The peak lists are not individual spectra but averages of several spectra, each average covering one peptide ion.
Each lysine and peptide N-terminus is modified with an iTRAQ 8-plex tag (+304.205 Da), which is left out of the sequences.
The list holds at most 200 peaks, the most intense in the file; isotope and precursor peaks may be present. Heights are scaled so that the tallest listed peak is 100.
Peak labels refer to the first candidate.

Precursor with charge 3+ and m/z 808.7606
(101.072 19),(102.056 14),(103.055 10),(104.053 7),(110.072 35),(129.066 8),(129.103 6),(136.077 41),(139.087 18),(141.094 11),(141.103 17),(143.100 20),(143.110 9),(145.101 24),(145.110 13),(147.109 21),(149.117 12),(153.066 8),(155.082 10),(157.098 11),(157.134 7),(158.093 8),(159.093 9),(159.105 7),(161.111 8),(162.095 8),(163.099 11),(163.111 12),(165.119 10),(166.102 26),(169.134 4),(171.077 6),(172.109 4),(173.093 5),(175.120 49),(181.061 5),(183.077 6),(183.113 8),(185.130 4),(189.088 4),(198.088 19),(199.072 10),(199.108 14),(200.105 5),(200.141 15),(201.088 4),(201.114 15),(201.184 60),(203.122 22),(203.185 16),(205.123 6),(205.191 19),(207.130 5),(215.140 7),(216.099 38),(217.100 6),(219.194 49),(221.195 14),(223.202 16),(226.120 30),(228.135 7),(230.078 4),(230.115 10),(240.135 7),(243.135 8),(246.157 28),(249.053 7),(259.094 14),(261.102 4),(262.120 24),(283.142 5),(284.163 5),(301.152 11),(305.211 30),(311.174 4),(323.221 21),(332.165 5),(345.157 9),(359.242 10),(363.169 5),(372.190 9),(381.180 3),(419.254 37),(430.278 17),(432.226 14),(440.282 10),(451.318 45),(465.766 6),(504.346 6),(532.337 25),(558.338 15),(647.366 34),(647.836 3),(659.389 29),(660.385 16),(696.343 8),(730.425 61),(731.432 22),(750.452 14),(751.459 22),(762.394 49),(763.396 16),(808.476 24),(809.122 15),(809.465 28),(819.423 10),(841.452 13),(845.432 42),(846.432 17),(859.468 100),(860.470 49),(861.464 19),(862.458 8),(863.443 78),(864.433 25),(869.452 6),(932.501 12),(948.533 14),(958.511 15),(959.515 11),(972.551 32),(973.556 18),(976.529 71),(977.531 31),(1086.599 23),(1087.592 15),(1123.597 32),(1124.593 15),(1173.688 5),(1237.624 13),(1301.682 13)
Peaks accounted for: 101.072 Q immonium | 102.056 E immonium | 145.101 int AT-CO | 155.082 int AT-H2O | 157.134 int AI-CO | 158.093 y1-NH3 | 172.109 int QA-CO | 173.093 int AT | 175.120 y1 | 183.077 int EA-H2O | 185.130 int AI | 198.088 int NT-H2O | 200.105 int QA | 200.141 int NI-CO | 201.088 int EA | 207.130 y4-NH3²⁺ | 215.140 int TI | 216.099 int NT | 217.100 int NT+i | 228.135 int NI | 230.115 int TQ | 243.135 int IE | 246.157 y2 | 262.120 int FN | 283.142 int ATQ-H2O | 301.152 int ATQ | 305.211 whole tag | 345.157 int FNT-H2O | 359.242 y3 | 363.169 int FNT | 372.190 int ATQA | 419.254 b1 | 430.278 y4 | 504.346 a2 | 532.337 b2 | 558.338 y5 | 647.366 b3 | 659.389 y6 | 660.385 y6+i | 730.425 y7 | 731.432 y7+i | 762.394 b4 | 763.396 b4+i | 841.452 y8-H2O | 845.432 b5-H2O | 846.432 b5-H2O+i | 859.468 y8 | 860.470 y8+i | 861.464 y8+2i | 862.458 y8+3i | 863.443 b5 | 864.433 b5+i | 948.533 a6 | 958.511 b6-H2O | 959.515 b6-H2O+i | 972.551 y9 | 973.556 y9+i | 976.529 b6 | 977.531 b6+i | 1086.599 y10 | 1087.592 y10+i | 1123.597 b7 | 1124.593 b7+i | 1237.624 b8 | 1301.682 y12
Sequence: NLDDTIFNTNIEATQAIAR
ID confidence: firm, 99%
PTMs: only the fixed ones
Intensity explained: 60%
Source protein: Ribonuclease G (rng, P0A9J0)
Residues: 315-333
Species: Escherichia coli

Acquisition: Sampled organism(s): Escherichia coli. MS/MS fragmentation: HCD.